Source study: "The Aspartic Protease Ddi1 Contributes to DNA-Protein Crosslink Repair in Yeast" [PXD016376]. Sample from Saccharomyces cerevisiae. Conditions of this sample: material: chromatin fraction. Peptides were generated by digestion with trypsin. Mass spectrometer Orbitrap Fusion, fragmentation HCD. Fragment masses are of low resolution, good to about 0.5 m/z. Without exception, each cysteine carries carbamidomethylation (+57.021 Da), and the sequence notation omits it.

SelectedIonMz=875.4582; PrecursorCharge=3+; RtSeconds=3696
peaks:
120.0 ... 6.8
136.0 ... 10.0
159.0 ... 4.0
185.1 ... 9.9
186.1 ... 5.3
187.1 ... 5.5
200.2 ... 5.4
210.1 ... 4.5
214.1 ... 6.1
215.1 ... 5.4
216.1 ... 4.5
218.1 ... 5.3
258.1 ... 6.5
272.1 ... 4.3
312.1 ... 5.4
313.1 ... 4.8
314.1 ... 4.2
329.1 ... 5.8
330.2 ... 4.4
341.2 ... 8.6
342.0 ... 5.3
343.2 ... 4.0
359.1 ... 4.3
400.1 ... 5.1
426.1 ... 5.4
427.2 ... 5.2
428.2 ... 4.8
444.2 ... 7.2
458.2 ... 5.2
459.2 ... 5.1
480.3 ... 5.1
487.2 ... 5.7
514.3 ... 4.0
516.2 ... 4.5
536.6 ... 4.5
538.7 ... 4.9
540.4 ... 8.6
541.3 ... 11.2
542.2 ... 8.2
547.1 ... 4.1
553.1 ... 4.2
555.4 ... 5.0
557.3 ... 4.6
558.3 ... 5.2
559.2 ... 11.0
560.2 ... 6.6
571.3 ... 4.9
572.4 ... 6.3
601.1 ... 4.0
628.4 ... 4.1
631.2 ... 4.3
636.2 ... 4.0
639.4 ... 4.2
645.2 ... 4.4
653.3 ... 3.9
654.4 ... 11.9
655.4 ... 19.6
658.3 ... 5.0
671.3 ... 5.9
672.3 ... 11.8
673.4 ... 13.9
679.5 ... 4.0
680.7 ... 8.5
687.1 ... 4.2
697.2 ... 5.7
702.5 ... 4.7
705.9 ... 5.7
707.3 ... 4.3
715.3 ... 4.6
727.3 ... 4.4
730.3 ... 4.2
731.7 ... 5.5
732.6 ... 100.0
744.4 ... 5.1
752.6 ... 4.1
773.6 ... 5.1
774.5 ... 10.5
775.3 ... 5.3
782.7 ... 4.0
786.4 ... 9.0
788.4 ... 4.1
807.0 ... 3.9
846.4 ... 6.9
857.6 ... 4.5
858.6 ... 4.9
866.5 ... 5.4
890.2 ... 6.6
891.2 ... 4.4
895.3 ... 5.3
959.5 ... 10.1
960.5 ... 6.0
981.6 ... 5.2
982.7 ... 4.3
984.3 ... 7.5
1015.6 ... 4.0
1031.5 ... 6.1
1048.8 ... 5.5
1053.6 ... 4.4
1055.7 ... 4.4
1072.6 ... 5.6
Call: RLAPTYQELADTYANATSDVLIAK 98%
Modifications: none; Molecular formula: C116H186N30O39; Mass error: +1.3 ppm; Cleavages seen: 9 of 23; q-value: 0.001; Precursor neutral mass: 2623.353 Da
Annotation: [(136.0, "Imm-Y"), (218.1, "y2+"), (341.2, "b3+"), (444.2, "y4+"), (658.3, "y6+"), (680.7, "b12++"), (727.3, "y7-H2O+"), (732.6, "y14-H2O++"), (846.4, "y8+"), (959.5, "b8+"), (960.5, "b8+ 13C"), (1031.5, "y10+"), (1072.6, "b9+")]